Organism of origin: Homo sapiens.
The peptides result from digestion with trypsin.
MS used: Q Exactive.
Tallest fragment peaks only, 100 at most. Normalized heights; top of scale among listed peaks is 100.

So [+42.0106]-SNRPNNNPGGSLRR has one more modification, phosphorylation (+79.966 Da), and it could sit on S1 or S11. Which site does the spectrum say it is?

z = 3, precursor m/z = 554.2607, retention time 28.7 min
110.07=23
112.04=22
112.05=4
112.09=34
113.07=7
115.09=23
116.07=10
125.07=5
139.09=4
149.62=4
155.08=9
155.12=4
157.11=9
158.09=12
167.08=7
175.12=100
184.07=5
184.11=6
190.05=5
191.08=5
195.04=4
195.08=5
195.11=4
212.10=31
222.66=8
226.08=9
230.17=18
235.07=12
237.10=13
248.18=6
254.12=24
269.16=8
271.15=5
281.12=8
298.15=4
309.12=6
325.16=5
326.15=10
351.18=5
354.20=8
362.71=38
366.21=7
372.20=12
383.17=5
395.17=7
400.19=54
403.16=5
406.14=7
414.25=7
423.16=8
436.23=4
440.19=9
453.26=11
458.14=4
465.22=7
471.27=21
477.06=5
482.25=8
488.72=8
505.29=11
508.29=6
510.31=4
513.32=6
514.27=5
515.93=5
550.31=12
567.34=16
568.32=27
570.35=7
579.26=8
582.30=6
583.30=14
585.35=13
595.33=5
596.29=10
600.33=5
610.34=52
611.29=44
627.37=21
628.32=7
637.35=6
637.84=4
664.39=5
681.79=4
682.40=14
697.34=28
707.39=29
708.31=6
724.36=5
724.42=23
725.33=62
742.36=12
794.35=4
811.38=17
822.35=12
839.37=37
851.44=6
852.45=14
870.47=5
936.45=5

The modification is assigned to S11: [+42.0106]-SNRPNNNPGGS[+79.9663]LRR. Localization to S11 is in line with b3 at 400.19, b5 at 611.29 and b6 at 725.33; localization to S1 is not.

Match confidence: firm, 99%
Matched peaks:
* 112.09 = imm. R-NH3
* 157.11 = y1-H2O
* 158.09 = y1-NH3
* 175.12 = y1
* 212.10 = int PGG
* 222.66 = y3++
* 226.08 = b2-H2O
* 326.15 = int PNN
* 362.71 = y7-H3PO4++
* 372.20 = a3
* 383.17 = b3-NH3
* 400.19 = b3
* 440.19 = int PNNN
* 482.25 = int NRPN
* 488.72 = b9-NH3++
* 513.32 = y4-H3PO4
* 570.35 = y5-H3PO4
* 582.30 = y11-H3PO4++
* 583.30 = a5
* 611.29 = b5
* 627.37 = y6-H3PO4
* 697.34 = a6
* 708.31 = b6-NH3
* 724.42 = y7-H3PO4
* 725.33 = b6
* 811.38 = a7
* 822.35 = b7-NH3
* 839.37 = b7